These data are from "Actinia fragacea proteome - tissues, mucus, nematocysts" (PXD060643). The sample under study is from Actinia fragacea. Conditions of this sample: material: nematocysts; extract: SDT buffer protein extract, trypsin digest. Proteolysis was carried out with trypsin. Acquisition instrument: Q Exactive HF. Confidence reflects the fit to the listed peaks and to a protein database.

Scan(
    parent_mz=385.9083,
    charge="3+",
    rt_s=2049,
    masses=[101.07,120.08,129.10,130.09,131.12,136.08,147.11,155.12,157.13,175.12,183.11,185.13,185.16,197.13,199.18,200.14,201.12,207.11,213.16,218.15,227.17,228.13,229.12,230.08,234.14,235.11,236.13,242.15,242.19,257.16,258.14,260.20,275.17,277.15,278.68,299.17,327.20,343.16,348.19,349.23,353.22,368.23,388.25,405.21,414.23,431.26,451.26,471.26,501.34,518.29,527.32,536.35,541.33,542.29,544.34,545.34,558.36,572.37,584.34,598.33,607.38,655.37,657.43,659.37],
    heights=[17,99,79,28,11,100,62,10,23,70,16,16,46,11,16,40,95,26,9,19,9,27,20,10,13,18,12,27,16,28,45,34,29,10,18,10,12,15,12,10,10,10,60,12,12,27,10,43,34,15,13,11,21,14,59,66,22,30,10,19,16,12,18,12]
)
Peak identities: 147.11 -> y1, 275.17 -> y2, 388.25 -> y3, 501.34 -> y4, 572.37 -> y5, 242.19 -> b2, 471.26 -> b4, 236.13 -> b4++, 584.34 -> b5, 655.37 -> b6, 129.10 -> y1-H2O, 130.09 -> y1-NH3, 257.16 -> y2-H2O, 258.14 -> y2-NH3, 343.16 -> int(NDL), 101.07 -> Q immonium
Putative IDs:
1) LKNDLAILQK (0.99)
Modifications: none
Theoretical neutral mass: 1154.7023 Da
Matched intensity: 30%
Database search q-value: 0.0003